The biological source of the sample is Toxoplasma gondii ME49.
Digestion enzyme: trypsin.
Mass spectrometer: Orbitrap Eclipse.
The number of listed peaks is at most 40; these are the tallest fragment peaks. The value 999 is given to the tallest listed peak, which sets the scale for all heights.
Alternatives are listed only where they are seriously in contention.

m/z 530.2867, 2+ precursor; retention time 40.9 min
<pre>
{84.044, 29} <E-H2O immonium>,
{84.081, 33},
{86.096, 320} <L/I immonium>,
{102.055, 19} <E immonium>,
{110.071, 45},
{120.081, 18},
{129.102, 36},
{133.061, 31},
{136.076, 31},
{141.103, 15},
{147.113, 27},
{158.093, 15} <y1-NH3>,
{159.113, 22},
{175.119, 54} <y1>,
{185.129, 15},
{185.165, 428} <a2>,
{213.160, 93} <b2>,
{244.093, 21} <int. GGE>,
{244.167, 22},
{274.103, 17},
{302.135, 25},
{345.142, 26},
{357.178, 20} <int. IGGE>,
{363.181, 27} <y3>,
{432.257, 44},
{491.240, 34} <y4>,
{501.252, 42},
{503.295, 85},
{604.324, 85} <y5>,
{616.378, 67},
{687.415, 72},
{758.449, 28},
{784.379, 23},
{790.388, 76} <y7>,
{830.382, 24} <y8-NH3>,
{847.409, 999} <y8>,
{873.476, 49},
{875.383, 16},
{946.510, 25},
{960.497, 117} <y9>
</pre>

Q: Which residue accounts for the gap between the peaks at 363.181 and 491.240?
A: gap=128.059; residue=glutamine (Q); residue mass=128.059

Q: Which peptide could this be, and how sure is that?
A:
- VIGGELQGMR (confidence 99%)
Probable co-eluting peptide: VSDAALAGSLR, 2+, precursor 530.29. Ions: b3 302.135, y4 432.257, y5 503.295, y6 616.378, y7 687.415, y8 758.449, y9 873.476